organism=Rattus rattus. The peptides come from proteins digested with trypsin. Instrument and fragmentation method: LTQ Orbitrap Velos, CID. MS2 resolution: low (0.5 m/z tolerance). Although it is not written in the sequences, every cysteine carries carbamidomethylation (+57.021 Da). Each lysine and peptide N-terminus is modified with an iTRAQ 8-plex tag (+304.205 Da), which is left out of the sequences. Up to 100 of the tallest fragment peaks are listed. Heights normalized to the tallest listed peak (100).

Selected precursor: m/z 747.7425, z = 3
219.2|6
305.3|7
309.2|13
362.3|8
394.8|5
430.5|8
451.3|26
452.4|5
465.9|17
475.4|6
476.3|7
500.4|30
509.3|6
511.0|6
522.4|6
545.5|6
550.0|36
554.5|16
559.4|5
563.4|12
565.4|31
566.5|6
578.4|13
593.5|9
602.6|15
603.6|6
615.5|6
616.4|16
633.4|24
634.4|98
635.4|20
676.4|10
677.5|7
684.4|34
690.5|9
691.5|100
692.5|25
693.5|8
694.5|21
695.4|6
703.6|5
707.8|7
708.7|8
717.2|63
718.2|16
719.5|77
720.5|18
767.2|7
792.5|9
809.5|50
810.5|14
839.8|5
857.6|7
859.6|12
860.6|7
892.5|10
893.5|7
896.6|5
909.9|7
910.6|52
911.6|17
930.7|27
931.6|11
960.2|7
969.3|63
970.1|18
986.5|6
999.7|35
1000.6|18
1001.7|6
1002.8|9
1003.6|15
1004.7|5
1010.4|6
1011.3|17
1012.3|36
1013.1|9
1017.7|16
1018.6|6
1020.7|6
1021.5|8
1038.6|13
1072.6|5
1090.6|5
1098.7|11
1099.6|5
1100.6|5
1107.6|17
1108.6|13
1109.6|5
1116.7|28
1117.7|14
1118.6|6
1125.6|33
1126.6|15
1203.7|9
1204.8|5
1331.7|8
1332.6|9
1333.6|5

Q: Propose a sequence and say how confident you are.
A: TTALPAASVSQTDENK
Assignment confidence: very high

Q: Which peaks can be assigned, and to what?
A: 430.5: b6++ | 451.3: y1 | 452.4: y1 M+1 | 465.9: b7++ | 500.4: b8-H2O++ | 509.3: b8++ | 550.0: b9-H2O++ | 563.4: y7++ | 565.4: y2 | 566.5: y2 M+1 | 578.4: b3 | 593.5: b10-H2O++ | 602.6: b10++ | 676.4: y3-H2O | 691.5: b4 | 692.5: b4 M+1 | 694.5: y3 | 695.4: y3 M+1 | 717.2: b12++ | 792.5: y4-NH3 | 809.5: y4 | 810.5: y4 M+1 | 859.6: b6 | 860.6: b6 M+1 | 892.5: y5-H2O | 910.6: y5 | 911.6: y5 M+1 | 930.7: b7 | 931.6: b7 M+1 | 999.7: b8-H2O | 1000.6: b8-H2O M+1 | 1017.7: b8 | 1018.6: b8 M+1 | 1021.5: y6-NH3 | 1038.6: y6 | 1098.7: b9-H2O | 1099.6: b9-H2O M+1 | 1107.6: y7-H2O | 1116.7: b9 | 1117.7: b9 M+1 | 1125.6: y7 | 1126.6: y7 M+1 | 1203.7: b10 | 1204.8: b10 M+1 | 1331.7: b11

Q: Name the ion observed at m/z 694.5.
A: The ion y3 accounts for m/z 694.5: the last 3 residues (ENK), charge 1+.

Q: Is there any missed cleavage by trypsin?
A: No.